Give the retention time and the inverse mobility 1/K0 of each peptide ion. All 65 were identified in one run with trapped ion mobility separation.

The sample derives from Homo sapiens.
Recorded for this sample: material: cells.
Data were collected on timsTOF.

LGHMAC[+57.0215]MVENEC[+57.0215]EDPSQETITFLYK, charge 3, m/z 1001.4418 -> 1/K0 1.046, RT 61.4 min
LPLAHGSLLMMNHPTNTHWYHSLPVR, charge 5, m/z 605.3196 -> 1/K0 0.922, RT 50.4 min
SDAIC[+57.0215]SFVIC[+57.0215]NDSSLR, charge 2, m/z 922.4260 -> 1/K0 1.135, RT 57.3 min
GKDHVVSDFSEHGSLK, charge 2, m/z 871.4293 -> 1/K0 1.127, RT 13.8 min
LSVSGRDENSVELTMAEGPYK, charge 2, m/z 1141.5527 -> 1/K0 1.244, RT 44.3 min
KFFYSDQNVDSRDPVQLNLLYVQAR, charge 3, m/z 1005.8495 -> 1/K0 1.059, RT 65.0 min
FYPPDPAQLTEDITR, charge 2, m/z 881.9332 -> 1/K0 1.099, RT 68.7 min
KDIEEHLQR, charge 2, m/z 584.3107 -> 1/K0 0.912, RT 7.4 min
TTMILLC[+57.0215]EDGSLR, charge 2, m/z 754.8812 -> 1/K0 1.022, RT 56.9 min
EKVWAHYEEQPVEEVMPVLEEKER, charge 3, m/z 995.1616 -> 1/K0 1.049, RT 52.8 min
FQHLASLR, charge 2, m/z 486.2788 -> 1/K0 0.859, RT 19.0 min
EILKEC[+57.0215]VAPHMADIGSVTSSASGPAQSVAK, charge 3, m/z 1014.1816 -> 1/K0 1.101, RT 46.0 min
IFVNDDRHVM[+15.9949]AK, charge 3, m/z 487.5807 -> 1/K0 0.817, RT 11.2 min
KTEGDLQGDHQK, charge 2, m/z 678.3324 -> 1/K0 0.963, RT 6.2 min
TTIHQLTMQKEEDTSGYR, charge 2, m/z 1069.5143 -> 1/K0 1.206, RT 20.6 min
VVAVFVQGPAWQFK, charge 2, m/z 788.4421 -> 1/K0 1.049, RT 72.2 min
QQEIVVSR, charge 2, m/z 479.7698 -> 1/K0 0.856, RT 14.3 min
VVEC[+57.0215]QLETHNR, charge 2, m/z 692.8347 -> 1/K0 0.987, RT 9.4 min
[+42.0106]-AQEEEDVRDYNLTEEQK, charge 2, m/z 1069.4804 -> 1/K0 1.213, RT 35.2 min
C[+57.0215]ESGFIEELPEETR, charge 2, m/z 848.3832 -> 1/K0 1.066, RT 48.9 min
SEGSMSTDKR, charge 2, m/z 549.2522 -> 1/K0 0.878, RT 6.3 min
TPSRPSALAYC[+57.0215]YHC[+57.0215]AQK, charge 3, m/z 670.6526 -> 1/K0 0.956, RT 18.0 min
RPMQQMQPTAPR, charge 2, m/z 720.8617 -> 1/K0 0.981, RT 11.7 min
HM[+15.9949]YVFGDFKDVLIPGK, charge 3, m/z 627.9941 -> 1/K0 0.930, RT 60.8 min
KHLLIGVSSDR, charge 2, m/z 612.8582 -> 1/K0 0.952, RT 15.3 min
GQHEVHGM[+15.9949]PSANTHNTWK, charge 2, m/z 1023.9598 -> 1/K0 1.172, RT 8.2 min
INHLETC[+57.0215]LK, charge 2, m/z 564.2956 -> 1/K0 0.902, RT 15.4 min
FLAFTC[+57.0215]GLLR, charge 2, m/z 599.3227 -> 1/K0 0.913, RT 71.4 min
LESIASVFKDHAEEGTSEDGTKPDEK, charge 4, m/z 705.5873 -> 1/K0 0.982, RT 37.4 min
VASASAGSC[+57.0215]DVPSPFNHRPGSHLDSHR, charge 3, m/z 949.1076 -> 1/K0 1.042, RT 20.4 min
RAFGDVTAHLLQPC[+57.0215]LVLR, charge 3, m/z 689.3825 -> 1/K0 0.924, RT 63.7 min
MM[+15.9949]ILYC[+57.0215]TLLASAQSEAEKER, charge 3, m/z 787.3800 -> 1/K0 1.061, RT 69.0 min
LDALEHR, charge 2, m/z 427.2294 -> 1/K0 0.795, RT 9.9 min
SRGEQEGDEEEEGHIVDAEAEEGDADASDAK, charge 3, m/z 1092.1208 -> 1/K0 1.112, RT 22.4 min
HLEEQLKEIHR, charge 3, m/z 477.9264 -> 1/K0 0.793, RT 13.4 min
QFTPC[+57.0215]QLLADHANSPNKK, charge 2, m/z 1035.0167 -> 1/K0 1.211, RT 35.7 min
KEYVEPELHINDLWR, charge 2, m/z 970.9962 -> 1/K0 1.157, RT 54.9 min
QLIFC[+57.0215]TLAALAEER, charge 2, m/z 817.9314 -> 1/K0 1.070, RT 84.4 min
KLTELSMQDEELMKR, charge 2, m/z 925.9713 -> 1/K0 1.174, RT 34.5 min
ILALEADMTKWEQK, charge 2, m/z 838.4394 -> 1/K0 1.166, RT 57.4 min
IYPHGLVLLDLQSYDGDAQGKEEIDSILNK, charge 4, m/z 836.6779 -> 1/K0 0.939, RT 77.7 min
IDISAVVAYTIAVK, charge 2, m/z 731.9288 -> 1/K0 1.088, RT 83.1 min
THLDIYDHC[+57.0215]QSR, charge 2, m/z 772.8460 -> 1/K0 1.027, RT 13.8 min
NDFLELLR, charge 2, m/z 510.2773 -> 1/K0 0.860, RT 70.1 min
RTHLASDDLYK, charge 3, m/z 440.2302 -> 1/K0 0.812, RT 11.2 min
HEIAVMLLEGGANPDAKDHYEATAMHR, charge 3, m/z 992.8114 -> 1/K0 1.144, RT 42.3 min
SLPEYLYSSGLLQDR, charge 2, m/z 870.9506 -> 1/K0 1.119, RT 68.1 min
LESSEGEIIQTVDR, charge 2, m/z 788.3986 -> 1/K0 1.037, RT 40.0 min
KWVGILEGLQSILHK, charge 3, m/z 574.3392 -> 1/K0 0.878, RT 77.7 min
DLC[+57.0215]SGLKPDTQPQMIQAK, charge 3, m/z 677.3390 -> 1/K0 0.877, RT 38.1 min
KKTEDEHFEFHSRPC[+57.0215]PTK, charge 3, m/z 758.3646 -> 1/K0 0.982, RT 8.3 min
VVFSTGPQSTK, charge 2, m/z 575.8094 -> 1/K0 0.895, RT 20.0 min
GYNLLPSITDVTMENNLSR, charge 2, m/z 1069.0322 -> 1/K0 1.227, RT 77.1 min
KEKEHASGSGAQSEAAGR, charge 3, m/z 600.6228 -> 1/K0 0.808, RT 2.5 min
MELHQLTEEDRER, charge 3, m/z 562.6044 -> 1/K0 0.841, RT 18.8 min
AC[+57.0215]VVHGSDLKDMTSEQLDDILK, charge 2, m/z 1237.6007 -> 1/K0 1.305, RT 57.0 min
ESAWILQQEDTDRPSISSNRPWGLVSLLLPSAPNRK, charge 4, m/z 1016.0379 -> 1/K0 1.164, RT 80.4 min
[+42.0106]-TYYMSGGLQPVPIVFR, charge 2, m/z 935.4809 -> 1/K0 1.139, RT 69.0 min
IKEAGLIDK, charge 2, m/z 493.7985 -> 1/K0 0.837, RT 12.8 min
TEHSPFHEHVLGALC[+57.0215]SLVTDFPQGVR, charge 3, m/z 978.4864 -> 1/K0 1.052, RT 71.3 min
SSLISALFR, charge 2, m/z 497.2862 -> 1/K0 0.833, RT 70.3 min
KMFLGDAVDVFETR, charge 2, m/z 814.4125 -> 1/K0 1.091, RT 64.0 min
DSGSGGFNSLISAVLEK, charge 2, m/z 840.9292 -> 1/K0 1.078, RT 83.9 min
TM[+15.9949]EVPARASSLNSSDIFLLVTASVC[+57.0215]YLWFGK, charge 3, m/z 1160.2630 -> 1/K0 1.136, RT 82.0 min
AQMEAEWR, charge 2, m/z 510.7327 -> 1/K0 0.836, RT 22.0 min